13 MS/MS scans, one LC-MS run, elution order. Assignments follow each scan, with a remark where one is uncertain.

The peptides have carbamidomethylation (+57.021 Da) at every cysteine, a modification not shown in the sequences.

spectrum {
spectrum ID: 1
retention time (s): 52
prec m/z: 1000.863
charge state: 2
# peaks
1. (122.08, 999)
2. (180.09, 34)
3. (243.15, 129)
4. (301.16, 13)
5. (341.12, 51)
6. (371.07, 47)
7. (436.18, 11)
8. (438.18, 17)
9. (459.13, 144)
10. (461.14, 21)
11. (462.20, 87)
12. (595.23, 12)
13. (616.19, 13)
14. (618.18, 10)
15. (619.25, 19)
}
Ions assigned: none made
Leading candidate: unassigned

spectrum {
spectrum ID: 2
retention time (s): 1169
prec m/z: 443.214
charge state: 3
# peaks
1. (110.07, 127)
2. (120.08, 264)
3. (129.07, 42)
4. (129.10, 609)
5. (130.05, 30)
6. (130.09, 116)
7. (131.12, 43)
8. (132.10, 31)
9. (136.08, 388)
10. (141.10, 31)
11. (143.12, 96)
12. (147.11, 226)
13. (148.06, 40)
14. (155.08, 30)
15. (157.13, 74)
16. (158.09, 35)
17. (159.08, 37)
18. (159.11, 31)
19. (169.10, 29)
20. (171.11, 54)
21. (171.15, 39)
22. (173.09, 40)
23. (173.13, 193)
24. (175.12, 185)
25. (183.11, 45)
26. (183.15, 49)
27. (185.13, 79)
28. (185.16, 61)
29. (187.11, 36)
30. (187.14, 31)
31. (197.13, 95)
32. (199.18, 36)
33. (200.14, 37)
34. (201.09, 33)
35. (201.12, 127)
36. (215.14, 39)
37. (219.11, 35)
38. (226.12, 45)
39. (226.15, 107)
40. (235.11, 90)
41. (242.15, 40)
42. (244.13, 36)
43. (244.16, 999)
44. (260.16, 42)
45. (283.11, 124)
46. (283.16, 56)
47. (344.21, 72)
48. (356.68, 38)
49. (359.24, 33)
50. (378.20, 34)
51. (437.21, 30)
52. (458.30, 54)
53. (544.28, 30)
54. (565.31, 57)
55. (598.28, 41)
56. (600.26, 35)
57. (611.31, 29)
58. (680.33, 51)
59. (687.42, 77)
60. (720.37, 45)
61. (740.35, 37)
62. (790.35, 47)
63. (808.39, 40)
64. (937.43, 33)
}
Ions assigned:
| m/z | ion |
|---|---|
| 147.11 | y1 |
| 565.31 | y4 |
| 283.16 | y4 2+ |
| 680.33 | y5 |
| 808.39 | y6 |
| 937.43 | y7 |
| 600.26 | y9 2+ |
| 129.10 | y1-H2O |
| 130.09 | y1-NH3 |
| 226.12 | b2-H2O |
| 437.21 | prec-H2O 3+ |
| 120.08 | immonium F |
Leading candidate: KDFEQDFRDK - high, 98%

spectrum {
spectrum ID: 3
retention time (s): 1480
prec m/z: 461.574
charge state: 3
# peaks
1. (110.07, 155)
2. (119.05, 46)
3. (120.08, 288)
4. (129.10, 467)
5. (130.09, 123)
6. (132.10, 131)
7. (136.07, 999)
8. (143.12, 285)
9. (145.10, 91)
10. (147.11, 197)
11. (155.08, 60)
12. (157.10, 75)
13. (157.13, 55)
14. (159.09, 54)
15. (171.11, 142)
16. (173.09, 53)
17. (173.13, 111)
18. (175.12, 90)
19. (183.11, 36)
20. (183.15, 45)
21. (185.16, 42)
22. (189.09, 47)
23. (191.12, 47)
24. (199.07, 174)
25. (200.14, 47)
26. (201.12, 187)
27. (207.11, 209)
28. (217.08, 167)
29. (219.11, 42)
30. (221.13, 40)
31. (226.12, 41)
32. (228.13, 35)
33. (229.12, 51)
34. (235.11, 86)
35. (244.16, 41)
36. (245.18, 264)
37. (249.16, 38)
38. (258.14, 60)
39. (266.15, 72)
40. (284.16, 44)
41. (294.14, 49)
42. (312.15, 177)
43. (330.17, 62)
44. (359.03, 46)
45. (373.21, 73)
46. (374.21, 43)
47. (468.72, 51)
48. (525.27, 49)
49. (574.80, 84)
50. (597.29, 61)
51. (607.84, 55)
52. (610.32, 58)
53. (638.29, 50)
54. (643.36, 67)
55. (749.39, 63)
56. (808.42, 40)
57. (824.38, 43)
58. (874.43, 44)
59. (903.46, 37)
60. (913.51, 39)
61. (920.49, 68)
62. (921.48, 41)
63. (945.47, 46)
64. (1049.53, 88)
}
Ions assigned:
| m/z | ion |
|---|---|
| 147.11 | y1 |
| 920.49 | y7 |
| 1049.53 | y8 |
| 525.27 | y8 2+ |
| 574.80 | y9 2+ |
| 610.32 | y10 2+ |
| 235.11 | b2 |
| 129.10 | y1-H2O |
| 130.09 | y1-NH3 |
| 258.14 | y2-NH3 |
| 903.46 | y7-NH3 |
| 207.11 | a2 |
| 120.08 | immonium F |
| 136.07 | immonium Y |
Leading candidate: YAVENFRVEQK - fairly high, 90%

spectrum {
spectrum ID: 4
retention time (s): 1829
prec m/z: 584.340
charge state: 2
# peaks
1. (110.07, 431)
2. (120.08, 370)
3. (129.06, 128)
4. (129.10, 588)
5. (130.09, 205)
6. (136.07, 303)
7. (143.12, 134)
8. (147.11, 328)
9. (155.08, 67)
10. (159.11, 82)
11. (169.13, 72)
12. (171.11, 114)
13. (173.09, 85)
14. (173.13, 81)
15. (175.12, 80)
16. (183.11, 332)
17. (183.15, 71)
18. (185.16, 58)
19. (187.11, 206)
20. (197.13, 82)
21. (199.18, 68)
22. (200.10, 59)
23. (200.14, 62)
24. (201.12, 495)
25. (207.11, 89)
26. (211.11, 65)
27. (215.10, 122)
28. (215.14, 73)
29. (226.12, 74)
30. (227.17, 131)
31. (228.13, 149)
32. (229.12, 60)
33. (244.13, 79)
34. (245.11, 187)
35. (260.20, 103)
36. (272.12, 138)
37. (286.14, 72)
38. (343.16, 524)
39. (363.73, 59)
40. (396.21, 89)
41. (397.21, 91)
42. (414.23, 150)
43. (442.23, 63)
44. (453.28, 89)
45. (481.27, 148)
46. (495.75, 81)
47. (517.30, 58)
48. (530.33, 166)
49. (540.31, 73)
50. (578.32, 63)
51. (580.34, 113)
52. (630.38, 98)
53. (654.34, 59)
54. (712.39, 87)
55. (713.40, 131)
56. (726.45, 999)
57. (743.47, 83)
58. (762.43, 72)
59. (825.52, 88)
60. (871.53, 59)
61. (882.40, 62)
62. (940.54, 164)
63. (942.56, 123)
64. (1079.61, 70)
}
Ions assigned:
| m/z | ion |
|---|---|
| 147.11 | y1 |
| 260.20 | y2 |
| 871.53 | y8 |
| 200.10 | b2 |
| 481.27 | b5 |
| 580.34 | b6 |
| 129.10 | y1-H2O |
| 130.09 | y1-NH3 |
| 453.28 | a5 |
Leading candidate: QAPALVDNVLK - medium, 80%

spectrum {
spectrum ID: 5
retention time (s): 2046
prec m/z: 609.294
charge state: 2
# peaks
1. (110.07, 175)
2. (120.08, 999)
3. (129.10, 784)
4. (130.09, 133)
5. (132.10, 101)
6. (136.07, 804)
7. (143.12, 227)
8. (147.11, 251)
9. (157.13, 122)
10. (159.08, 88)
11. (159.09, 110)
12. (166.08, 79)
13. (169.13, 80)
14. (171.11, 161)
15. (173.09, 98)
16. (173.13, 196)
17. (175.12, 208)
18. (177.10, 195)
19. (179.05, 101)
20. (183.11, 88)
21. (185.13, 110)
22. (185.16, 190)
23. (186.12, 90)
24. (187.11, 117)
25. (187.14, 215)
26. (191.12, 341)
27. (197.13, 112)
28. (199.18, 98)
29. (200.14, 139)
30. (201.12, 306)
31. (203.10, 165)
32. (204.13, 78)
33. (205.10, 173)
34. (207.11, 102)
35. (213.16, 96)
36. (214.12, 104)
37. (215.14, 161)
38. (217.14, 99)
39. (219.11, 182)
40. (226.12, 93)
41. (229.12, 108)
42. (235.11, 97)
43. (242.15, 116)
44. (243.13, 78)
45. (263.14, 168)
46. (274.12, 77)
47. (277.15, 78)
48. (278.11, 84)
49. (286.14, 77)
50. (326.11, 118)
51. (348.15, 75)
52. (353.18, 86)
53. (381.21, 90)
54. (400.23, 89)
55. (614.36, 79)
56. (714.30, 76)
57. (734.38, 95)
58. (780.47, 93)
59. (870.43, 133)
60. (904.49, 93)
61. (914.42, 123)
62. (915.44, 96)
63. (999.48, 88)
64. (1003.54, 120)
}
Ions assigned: none made
Leading candidate: none found

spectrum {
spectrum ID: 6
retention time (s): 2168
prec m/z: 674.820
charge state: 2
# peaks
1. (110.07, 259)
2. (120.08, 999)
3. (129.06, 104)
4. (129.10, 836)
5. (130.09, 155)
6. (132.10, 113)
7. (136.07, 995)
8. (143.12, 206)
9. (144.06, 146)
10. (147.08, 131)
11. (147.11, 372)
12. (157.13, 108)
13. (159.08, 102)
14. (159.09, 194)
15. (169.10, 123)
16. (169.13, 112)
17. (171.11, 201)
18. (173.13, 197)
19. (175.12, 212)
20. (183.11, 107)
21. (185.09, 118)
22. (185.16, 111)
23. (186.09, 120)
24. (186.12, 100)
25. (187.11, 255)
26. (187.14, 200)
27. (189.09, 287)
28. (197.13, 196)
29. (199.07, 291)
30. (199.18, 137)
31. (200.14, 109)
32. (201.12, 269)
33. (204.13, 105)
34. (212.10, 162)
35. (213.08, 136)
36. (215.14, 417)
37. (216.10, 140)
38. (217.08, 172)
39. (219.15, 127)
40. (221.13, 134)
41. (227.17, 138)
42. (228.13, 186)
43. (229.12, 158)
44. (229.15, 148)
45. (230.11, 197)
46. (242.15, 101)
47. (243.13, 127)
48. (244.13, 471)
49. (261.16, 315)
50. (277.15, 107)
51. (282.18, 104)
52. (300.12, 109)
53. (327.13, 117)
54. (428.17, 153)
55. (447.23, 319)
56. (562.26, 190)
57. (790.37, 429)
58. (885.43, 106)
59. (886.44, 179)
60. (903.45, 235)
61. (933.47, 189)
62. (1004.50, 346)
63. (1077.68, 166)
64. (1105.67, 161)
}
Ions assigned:
| m/z | ion |
|---|---|
| 147.11 | y1 |
| 204.13 | y2 |
| 261.16 | y3 |
| 447.23 | y4 |
| 562.26 | y5 |
| 790.37 | y7 |
| 903.45 | y8 |
| 1004.50 | y9 |
| 217.08 | b2 |
| 129.10 | y1-H2O |
| 130.09 | y1-NH3 |
| 186.12 | y2-H2O |
| 187.11 | y2-NH3 |
| 244.13 | y3-NH3 |
| 885.43 | y8-H2O |
| 199.07 | b2-H2O |
| 327.13 | b3-H2O |
| 428.17 | b4-H2O |
| 189.09 | a2 |
| 159.09 | immonium W |
Leading candidate: DTQTIDLDWGGK - high, 99%

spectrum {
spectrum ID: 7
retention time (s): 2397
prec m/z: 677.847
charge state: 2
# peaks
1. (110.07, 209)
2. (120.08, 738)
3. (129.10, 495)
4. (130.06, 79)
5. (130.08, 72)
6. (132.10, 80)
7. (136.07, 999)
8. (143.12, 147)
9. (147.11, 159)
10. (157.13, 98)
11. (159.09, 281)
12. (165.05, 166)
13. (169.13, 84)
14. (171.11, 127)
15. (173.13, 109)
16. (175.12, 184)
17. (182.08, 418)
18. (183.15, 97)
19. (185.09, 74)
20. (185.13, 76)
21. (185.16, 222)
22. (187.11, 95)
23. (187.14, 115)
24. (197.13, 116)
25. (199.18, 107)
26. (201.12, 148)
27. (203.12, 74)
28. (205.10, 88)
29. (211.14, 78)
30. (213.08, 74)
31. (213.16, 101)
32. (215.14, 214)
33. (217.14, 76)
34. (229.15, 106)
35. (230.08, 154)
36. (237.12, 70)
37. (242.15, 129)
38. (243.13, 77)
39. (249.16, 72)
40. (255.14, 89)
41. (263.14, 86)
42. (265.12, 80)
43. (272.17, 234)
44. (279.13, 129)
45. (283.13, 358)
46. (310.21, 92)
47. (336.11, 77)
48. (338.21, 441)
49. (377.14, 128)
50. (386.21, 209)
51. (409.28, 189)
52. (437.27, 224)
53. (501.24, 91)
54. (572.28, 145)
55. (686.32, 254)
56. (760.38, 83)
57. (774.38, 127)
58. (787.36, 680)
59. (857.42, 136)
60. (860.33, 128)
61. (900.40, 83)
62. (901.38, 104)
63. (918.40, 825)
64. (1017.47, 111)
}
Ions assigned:
| m/z | ion |
|---|---|
| 175.12 | y1 |
| 272.17 | y2 |
| 386.21 | y3 |
| 501.24 | y4 |
| 572.28 | y5 |
| 686.32 | y6 |
| 787.36 | y7 |
| 918.40 | y8 |
| 1017.47 | y9 |
| 338.21 | b3 |
| 437.27 | b4 |
| 255.14 | y2-NH3 |
| 900.40 | y8-H2O |
| 901.38 | y8-NH3 |
| 197.13 | a2 |
| 310.21 | a3 |
| 409.28 | a4 |
Leading candidate: (-17.03)-QLLVMTNADNPR - high, 99%

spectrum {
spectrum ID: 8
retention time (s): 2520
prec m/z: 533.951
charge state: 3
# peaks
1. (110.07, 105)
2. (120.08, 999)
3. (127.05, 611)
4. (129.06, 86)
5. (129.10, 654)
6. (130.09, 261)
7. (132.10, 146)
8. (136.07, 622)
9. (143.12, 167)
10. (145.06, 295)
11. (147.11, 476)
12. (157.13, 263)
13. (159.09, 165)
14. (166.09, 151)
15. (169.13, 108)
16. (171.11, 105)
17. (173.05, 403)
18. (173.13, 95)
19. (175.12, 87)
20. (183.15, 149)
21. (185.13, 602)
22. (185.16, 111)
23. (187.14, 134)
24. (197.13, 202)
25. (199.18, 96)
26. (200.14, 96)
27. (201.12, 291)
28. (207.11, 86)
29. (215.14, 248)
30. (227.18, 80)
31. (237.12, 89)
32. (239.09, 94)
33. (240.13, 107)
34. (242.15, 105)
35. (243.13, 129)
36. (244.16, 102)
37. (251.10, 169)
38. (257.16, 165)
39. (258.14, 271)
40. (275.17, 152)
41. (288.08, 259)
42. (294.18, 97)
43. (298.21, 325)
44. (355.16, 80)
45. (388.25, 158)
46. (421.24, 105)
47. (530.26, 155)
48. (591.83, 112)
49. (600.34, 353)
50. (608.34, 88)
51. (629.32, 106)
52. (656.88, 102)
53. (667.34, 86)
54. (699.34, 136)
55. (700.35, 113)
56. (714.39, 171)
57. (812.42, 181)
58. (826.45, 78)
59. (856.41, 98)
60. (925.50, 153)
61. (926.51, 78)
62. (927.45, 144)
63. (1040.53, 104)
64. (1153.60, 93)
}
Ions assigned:
| m/z | ion |
|---|---|
| 147.11 | y1 |
| 275.17 | y2 |
| 388.25 | y3 |
| 600.34 | y10 2+ |
| 656.88 | y11 2+ |
| 714.39 | y12 2+ |
| 173.05 | b2 |
| 288.08 | b3 |
| 856.41 | b8 |
| 129.10 | y1-H2O |
| 130.09 | y1-NH3 |
| 257.16 | y2-H2O |
| 258.14 | y2-NH3 |
| 591.83 | y10-NH3 2+ |
| 145.06 | a2 |
Leading candidate: GDDIIRDANELLQK - high, 99%

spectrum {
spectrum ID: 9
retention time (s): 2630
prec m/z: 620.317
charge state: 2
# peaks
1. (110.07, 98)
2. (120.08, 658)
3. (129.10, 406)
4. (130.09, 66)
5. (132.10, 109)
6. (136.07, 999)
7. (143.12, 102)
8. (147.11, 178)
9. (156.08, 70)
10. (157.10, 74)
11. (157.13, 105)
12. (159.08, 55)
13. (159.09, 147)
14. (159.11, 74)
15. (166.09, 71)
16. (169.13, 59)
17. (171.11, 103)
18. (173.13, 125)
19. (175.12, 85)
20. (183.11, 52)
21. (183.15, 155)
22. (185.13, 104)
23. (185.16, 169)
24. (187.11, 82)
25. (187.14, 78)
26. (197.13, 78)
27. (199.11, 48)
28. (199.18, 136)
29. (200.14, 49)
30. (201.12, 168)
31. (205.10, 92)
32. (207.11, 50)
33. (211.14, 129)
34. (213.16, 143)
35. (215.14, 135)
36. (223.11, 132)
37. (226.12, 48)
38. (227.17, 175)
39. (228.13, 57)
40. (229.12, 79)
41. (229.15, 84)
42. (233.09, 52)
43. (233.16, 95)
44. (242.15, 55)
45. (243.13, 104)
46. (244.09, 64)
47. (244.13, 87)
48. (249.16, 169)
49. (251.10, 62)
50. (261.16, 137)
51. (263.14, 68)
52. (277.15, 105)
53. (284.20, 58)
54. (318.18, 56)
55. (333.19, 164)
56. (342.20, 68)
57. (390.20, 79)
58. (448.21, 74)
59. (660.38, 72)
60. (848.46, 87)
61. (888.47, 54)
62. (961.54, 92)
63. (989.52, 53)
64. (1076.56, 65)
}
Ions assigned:
| m/z | ion |
|---|---|
| 147.11 | y1 |
| 333.19 | y2 |
| 448.21 | y3 |
| 660.38 | y5 |
| 888.47 | y7 |
| 989.52 | y8 |
| 1076.56 | y9 |
| 251.10 | b2 |
| 129.10 | y1-H2O |
| 130.09 | y1-NH3 |
| 233.09 | b2-H2O |
| 223.11 | a2 |
| 342.20 | int(DIL) |
| 136.07 | immonium Y |
| 159.09 | immonium W |
Leading candidate: YSTDILVDWK - high, 99%

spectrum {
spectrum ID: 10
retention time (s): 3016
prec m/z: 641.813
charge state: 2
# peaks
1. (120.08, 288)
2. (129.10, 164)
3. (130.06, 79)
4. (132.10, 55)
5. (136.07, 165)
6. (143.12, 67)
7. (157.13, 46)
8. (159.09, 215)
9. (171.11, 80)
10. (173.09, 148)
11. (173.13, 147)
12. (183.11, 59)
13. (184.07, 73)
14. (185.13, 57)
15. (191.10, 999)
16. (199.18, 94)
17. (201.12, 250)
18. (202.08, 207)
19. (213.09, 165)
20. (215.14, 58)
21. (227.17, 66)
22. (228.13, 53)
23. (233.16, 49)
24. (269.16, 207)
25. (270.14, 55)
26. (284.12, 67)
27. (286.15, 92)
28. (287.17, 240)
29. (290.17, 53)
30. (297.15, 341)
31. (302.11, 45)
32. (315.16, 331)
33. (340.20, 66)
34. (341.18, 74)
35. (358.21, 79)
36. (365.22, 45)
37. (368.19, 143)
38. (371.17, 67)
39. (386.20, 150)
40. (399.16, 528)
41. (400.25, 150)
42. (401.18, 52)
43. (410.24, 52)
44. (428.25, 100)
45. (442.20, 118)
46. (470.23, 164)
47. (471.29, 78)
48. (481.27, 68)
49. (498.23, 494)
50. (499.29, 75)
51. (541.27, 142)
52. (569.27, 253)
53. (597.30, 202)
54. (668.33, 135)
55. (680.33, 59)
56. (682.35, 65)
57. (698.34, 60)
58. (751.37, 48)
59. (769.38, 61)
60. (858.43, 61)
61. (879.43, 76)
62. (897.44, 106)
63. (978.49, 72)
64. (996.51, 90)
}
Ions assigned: none made
Leading candidate: no peptide assigned

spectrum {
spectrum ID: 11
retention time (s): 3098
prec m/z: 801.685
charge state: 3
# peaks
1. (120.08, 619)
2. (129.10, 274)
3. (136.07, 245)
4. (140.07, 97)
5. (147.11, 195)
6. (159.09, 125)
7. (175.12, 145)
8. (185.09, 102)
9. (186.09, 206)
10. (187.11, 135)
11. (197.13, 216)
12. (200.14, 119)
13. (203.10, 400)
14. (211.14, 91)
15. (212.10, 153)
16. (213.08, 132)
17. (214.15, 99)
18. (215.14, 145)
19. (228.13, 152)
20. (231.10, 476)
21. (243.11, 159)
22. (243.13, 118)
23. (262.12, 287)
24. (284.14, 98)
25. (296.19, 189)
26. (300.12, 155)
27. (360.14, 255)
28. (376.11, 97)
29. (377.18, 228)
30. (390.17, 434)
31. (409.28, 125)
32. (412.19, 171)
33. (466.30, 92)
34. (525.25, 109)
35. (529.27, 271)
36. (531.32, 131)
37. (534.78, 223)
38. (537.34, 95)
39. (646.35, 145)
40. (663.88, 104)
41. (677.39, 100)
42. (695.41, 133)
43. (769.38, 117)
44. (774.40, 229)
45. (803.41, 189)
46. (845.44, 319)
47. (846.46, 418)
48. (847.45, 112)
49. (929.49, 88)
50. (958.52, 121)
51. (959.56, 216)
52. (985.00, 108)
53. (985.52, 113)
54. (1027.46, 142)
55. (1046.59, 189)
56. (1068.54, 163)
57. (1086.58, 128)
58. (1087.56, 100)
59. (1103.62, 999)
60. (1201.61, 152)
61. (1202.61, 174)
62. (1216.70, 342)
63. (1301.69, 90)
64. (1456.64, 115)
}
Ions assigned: none made
Leading candidate: not identified

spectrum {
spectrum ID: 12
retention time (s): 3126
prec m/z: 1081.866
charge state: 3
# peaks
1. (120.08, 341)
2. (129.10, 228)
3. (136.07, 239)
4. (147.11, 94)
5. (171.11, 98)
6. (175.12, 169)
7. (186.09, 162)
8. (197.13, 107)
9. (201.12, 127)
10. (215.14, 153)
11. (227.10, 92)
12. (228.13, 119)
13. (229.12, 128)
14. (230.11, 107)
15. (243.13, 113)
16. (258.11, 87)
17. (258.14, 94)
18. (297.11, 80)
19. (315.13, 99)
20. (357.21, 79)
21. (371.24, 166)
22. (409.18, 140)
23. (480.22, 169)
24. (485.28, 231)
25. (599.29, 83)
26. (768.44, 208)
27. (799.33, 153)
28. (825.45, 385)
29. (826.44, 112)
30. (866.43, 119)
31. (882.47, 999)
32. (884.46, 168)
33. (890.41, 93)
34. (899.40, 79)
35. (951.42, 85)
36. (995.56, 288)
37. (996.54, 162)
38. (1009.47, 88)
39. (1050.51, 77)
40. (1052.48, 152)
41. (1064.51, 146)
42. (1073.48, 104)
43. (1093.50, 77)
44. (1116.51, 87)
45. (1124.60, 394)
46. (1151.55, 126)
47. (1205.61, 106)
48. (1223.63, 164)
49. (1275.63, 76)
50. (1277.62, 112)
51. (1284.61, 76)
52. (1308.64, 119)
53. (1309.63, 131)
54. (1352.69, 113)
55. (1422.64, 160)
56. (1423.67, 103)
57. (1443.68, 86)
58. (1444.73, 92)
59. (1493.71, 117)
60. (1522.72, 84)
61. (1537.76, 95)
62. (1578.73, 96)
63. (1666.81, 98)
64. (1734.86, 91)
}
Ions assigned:
| m/z | ion |
|---|---|
| 175.12 | y1 |
| 371.24 | y3 |
| 485.28 | y4 |
| 768.44 | y7 |
| 825.45 | y8 |
| 882.47 | y9 |
| 995.56 | y10 |
| 1124.60 | y11 |
| 1352.69 | y13 |
| 1537.76 | y15 |
| 1666.81 | y16 |
| 409.18 | b3 |
| 480.22 | b4 |
| 799.33 | b7 |
| 1009.47 | b9 |
| 171.11 | int(IG) |
| 186.09 | int(NA) |
| 197.13 | int(PV) |
| 201.12 | int(ID-CO) |
| 215.14 | int(EI-CO) |
| 227.10 | int(PE) |
| 228.13 | int(IGG) |
| 229.12 | int(ID) |
| 230.11 | int(QE-CO) |
| 243.13 | int(EI) |
| 258.11 | int(QE) |
| 297.11 | int(EGQ-H2O) |
| 315.13 | int(EGQ) |
| 120.08 | immonium F |
Leading candidate: FFNAFGDPIDGGPEIEGQEVEIGGPSVNPVR - fairly high, 90%

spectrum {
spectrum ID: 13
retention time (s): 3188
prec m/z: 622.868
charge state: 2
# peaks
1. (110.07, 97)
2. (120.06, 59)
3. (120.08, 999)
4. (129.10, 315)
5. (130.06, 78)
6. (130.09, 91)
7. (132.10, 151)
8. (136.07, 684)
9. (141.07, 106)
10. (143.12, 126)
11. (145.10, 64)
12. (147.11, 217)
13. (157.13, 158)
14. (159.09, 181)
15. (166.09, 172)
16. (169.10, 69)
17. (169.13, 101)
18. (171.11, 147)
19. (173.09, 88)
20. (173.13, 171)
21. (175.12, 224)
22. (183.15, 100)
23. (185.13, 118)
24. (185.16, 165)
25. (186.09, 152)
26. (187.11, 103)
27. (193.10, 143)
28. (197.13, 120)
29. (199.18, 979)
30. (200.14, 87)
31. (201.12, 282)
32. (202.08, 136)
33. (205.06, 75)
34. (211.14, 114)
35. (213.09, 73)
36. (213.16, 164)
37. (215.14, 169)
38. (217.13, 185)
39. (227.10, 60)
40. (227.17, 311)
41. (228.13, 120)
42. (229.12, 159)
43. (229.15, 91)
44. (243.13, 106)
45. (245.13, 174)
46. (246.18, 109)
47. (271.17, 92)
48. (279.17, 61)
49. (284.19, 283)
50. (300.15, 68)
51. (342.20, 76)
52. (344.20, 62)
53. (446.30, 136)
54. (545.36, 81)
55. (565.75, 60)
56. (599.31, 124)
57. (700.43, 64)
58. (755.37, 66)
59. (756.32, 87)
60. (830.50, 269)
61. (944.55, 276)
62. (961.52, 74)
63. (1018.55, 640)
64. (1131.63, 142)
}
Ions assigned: none made
Leading candidate: no reliable match

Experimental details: Experimental condition: organism: human gut metagenome; material: feces (ex vivo cultured gut microbiota). The enzyme used for digestion was trypsin. Mass spectrometer: Orbitrap Exploris 480. Fragmentation method: HCD.